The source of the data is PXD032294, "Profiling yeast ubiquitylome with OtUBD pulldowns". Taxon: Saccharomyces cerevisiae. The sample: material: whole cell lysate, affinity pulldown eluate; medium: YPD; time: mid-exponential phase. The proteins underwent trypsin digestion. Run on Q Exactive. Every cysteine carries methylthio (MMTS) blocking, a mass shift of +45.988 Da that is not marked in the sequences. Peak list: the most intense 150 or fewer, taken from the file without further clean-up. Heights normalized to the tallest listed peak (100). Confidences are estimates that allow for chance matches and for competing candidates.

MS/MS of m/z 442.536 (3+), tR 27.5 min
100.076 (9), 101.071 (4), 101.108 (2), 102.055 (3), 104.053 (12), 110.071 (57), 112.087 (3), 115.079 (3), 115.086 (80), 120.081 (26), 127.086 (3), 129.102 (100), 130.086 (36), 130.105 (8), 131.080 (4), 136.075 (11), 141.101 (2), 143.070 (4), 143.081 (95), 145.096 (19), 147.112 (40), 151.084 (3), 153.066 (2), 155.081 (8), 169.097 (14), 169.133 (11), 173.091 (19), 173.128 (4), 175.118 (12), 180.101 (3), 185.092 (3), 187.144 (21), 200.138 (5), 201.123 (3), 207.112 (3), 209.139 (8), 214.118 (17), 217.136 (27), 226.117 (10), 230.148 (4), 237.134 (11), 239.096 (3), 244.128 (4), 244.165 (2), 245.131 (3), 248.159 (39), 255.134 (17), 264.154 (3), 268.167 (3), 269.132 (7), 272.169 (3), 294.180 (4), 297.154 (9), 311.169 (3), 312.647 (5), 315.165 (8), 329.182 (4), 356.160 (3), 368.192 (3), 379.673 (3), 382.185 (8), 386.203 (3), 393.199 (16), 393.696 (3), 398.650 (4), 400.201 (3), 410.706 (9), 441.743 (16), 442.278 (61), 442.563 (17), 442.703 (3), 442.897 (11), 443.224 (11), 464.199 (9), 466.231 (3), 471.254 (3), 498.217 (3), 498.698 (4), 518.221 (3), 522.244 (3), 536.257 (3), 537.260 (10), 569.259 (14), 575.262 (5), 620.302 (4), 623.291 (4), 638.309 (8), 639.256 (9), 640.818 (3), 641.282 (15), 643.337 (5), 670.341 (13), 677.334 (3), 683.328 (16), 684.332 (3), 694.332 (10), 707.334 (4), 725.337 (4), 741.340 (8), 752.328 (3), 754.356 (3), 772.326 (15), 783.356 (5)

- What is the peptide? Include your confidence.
  HVYHSSM(+15.99)SSFK
Match probability: 0.99

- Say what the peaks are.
  imm. K = 101.108, imm. M = 104.053, imm. H = 110.071, imm. F = 120.081, y(1)-H2O = 129.102, y(1)-NH3 = 130.086, y(1)-H2O iso1 = 130.105, imm. Y = 136.075, y(1) = 147.112, a(2) = 209.139, y(4)-NH3++ = 226.117, b(2) = 237.134, b(4)++ = 269.132, y(2) = 294.180, b(5)++ = 312.647, b(6)++ = 356.160, b(3)-H2O = 382.185, b(3) = 400.201, b(8)-H2O++ = 464.199, b(4) = 537.260, y(6)-CH4SO = 638.309, y(7)-NH3 = 772.326

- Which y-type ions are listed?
  y1 and y2.

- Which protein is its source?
  Sterol O-acyltransferase 2 (ARE2, P53629), residues 551 to 561.

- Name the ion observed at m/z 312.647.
  m/z 312.647 is assigned as b(5)++, that is, the first 5 residues (HVYHS), charge 2+.